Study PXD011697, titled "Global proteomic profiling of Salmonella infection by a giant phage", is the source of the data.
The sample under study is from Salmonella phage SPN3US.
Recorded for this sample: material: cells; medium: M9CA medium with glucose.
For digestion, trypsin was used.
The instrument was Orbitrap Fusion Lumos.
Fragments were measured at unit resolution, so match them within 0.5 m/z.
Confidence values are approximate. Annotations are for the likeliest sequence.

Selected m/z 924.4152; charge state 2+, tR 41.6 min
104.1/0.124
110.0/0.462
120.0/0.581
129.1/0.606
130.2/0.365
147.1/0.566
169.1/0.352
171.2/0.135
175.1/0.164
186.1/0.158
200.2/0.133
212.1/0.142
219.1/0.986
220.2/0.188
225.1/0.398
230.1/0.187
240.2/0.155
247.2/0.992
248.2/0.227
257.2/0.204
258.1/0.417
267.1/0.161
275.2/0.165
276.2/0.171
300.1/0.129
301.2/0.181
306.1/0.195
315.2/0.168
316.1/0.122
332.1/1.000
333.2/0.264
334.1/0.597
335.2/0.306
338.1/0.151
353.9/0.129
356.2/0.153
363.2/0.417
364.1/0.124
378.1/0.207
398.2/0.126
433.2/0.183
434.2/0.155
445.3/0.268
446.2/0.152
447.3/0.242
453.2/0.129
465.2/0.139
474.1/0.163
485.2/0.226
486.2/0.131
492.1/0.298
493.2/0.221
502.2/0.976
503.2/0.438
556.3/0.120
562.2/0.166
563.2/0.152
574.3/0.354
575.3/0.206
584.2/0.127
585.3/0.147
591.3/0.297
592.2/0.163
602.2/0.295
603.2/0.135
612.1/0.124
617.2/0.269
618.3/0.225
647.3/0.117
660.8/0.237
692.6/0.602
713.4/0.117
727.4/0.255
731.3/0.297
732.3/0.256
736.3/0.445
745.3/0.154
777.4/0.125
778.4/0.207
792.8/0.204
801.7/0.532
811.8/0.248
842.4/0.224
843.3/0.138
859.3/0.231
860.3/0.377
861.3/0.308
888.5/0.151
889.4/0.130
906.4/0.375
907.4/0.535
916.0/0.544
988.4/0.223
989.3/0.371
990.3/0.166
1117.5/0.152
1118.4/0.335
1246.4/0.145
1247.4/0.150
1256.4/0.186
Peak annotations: y3+ at 332.1 | b2+ at 247.2 | a2+ at 219.1 | y5+ at 502.2 | y1-H2O+ at 129.1 | y1+ at 147.1 | immonium H at 110.0 | y13++ at 736.3 | y5+ M+1 at 503.2 | y2-NH3+ at 258.1 | b7+ at 860.3 | b8+ at 989.3 | a5+ at 574.3 | b6+ at 731.3 | b5+ at 602.2 | y6+ at 617.2 | y4+ at 445.3 | y7-H2O+ at 727.4 | b4-H2O+ at 447.3 | y8+ at 859.3 | y5-NH3+ at 485.2 | y9+ at 988.4 | b3+ at 378.1 | b8+ M+1 at 990.3 | y2+ at 275.2 | y7+ at 745.3 | y10+ at 1117.5 | y11+ at 1246.4 | b4+ at 465.2 | b5+ M+1 at 603.2 | b5-H2O+ at 584.2 | immonium M at 104.1
Best candidate: FVMSHEEENQDGLGQK, probability 0.99
Molecular formula: C77H118N22O29S; Calculated mass: 1846.8156 Da; Mass error: +0.1 ppm; Share of listed intensity explained: 43%; Backbone bonds with an ion: 14 of 15; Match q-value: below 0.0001; Source protein: Uncharacterized protein (SPN3US_0070, G5DEG3); Organism: Salmonella phage; Measured neutral mass: 1846.816 Da; Residues whose order the peaks leave open: F1-V2